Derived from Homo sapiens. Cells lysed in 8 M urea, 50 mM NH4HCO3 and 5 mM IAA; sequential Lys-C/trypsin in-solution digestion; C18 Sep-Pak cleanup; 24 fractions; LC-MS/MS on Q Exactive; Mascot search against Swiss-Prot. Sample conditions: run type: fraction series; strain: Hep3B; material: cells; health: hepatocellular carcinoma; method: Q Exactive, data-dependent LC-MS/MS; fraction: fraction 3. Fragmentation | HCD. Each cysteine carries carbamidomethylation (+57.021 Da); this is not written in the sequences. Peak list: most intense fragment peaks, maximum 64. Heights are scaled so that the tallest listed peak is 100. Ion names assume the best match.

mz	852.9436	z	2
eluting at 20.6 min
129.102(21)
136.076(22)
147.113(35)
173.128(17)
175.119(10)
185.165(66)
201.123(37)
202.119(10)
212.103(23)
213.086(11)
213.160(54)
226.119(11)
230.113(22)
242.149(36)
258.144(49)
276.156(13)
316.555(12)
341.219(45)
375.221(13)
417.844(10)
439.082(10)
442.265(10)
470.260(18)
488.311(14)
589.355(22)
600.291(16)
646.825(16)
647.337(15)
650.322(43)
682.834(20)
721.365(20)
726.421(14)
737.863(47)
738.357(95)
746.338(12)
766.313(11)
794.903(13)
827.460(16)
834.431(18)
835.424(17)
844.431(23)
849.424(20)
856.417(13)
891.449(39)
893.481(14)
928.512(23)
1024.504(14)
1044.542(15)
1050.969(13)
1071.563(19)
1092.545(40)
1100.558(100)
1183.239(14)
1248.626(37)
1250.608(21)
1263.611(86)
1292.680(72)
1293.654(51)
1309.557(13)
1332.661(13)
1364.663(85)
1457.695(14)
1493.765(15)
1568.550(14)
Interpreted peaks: y1-H2O+ = 129.102, immonium Y = 136.076, y1+ = 147.113, a2+ = 185.165, QT-CO internal = 202.119, QT-H2O internal = 212.103, b2+ = 213.160, QT internal = 230.113, LQ internal = 242.149, y2-H2O+ = 258.144, y2+ = 276.156, b3+ = 341.219, y3+ = 375.221, b4+ = 442.265, y4+ = 488.311, y5+ = 589.355, b11-H2O++ = 600.291, y12++ = 682.834, y6+ = 726.421, y13-H2O++ = 737.863, y13-NH3++ = 738.357, y14-NH3++ = 794.903, y7+ = 827.460, precursor-NH3++ = 844.431, y8+ = 928.512, y10+ = 1100.558, y11+ = 1263.611, y12+ = 1364.663
Rank 1: VLQTYGDTTHTLVEK, probability 0.99
Molecular formula: C75H121N19O26
Cleavages seen: 12 of 14
Source protein: 4-hydroxyphenylpyruvate dioxygenase (HPD, P32754)
Protein positions: 135-149
Protein's organism: Homo sapiens
Observed mass: 1703.873 Da
Stretches of unproven order: V1-L2, G6-D7